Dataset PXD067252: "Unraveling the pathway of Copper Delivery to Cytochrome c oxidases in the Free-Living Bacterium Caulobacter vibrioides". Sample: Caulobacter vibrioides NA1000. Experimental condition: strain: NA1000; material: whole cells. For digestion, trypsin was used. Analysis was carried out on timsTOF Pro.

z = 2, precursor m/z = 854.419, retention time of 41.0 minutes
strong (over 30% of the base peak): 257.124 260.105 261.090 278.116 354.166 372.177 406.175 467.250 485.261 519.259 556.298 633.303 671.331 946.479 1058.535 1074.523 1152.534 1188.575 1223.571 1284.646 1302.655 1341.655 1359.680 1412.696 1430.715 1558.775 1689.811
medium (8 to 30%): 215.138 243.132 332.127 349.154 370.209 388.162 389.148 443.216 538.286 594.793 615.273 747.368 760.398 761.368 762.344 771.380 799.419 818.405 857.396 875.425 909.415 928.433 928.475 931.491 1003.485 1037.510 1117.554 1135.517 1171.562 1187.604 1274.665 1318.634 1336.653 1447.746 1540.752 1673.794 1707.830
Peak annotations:
215.138: a(2)
243.132: b(2)
257.124: int. GAQ
260.105: y(2)-H2O
261.090: y(2)-NH3
278.116: y(2)
332.127: y(3)-NH3
349.154: y(3)
354.166: b(3)-H2O
370.209: int. LGAQ
372.177: b(3)
388.162: y(4)-H2O
389.148: y(4)-NH3
406.175: y(4)
467.250: b(4)-H2O
485.261: b(4)
519.259: y(5)
538.286: b(5)-H2O
556.298: b(5)
633.303: y(6)
671.331: b(6)
762.344: y(7)
771.380: b(14)-NH3++
799.419: b(7)
909.415: y(8)
928.475: b(8)-H2O
946.479: b(8)
1037.510: y(9)
1135.517: y(10)-NH3
1152.534: y(10)
1171.562: b(10)-H2O
1223.571: y(11)
1274.665: a(11)
1284.646: b(11)-H2O
1302.655: b(11)
1318.634: y(12)-H2O
1336.653: y(12)
1359.680: b(12)
1412.696: b(13)-H2O
1430.715: b(13)
1540.752: b(14)-H2O
1558.775: b(14)
1707.830: prec
What it could be: {"EIELADKFENLGAQM": "very high, 99%"}
Modifications: none | Bond coverage: 13 of 14 | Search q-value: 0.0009 | Source protein: Chaperonin GroEL (groEL, B8H163) | Location: 59-73 | Species: Caulobacter vibrioides | Peptide ends: one end was not made by the enzyme